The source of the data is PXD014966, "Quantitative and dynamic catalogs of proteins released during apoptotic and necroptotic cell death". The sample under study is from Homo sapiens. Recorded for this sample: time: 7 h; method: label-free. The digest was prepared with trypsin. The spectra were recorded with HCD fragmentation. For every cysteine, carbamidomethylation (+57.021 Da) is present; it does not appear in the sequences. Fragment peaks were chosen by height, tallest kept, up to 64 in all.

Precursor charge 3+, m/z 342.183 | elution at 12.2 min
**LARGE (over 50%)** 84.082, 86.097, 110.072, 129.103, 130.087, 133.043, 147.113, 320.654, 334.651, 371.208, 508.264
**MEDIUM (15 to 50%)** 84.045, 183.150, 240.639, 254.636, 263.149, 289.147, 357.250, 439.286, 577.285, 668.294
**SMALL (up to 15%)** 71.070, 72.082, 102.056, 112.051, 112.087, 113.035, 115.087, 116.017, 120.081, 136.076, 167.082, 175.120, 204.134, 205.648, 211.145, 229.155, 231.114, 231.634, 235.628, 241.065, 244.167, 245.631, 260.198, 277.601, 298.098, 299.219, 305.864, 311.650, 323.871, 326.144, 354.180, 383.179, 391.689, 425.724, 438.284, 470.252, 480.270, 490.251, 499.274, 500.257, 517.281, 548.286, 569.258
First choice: RVDHCPIK
Estimated confidence: confident
PTMs: only the fixed ones; Elemental formula: C43H73N15O12S; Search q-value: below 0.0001; Protein match: Peptidyl-prolyl cis-trans isomerase FKBP2 (FKBP2, P26885); Position in protein: 38-45; Taxon: Homo sapiens; Neutral mass: 1023.527 Da; Residues the ladder does not order: R1-D3
Peak identities:
ion	m/z
y1	147.11
y2	260.20
y3	357.25
y4	517.28
b3	371.21
b4	508.26
b4^2	254.64
b5	668.29
b5^2	334.65
b6^2	383.18
y1-H2O	129.10
y1-NH3	130.09
y4-H2O	499.27
y4-NH3	500.26
b3-NH3	354.18
b4-H2O	490.25
b4-H2O^2	245.63
a4	480.27
int. PI-CO	183.15
int. PI	211.15
int. HC	298.10
immonium V	72.08
immonium K-NH3	84.08
immonium L/I	86.10
immonium H	110.07
immonium R-NH3	112.09
immonium C(cam)	133.04